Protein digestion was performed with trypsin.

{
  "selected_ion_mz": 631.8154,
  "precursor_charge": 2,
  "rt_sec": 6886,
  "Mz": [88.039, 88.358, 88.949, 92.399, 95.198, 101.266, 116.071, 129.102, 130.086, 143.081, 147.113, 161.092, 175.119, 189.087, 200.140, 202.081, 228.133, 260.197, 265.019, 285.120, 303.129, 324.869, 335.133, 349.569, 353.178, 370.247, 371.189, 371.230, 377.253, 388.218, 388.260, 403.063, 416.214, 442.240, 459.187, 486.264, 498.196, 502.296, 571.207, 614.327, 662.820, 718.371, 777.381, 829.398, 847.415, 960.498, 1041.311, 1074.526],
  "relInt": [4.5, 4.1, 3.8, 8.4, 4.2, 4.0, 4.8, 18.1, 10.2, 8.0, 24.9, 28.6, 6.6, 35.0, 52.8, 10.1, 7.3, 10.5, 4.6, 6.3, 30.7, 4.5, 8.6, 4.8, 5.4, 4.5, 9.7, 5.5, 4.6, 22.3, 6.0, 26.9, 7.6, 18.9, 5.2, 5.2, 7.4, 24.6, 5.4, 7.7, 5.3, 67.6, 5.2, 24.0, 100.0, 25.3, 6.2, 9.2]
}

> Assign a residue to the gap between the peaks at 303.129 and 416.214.
The separation is 113.085, consistent with leucine or isoleucine (L/I) at residue mass 113.084.

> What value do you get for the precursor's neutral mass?
In daltons, 1261.616, from (m/z − 1.00728) × 2.

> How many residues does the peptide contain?
Peptide length = 11 residues.

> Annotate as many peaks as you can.
88.039: imm(D) | 129.102: y1-H2O+ | 130.086: y1-NH3+ | 147.113: y1+ | 161.092: a2+ | 189.087: b2+ | 200.140: int(NI-CO) | 202.081: int(SN) | 228.133: int(NI) | 260.197: y2+ | 285.120: b3-H2O+ | 303.129: b3+ | 370.247: y3-H2O+ | 371.230: y3-NH3+ | 388.218: a4+ | 388.260: y3+ | 416.214: b4+ | 502.296: y4+ | 718.371: y6+ | 829.398: y7-H2O+ | 847.415: y7+ | 960.498: y8+ | 1074.526: y9+

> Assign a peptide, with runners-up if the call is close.
TSNIETDNQIK (prob. 99%)

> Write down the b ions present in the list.
b2, b3 and b4.

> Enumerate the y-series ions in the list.
y1, y2, y3, y4, y6, y7, y8 and y9.

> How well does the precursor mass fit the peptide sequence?
The error is +1.0 ppm, given a calculated m/z of 631.8148.

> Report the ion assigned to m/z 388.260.
The peak at m/z 388.260 is assigned to y3+, which represents the last 3 residues (QIK), charge 1+.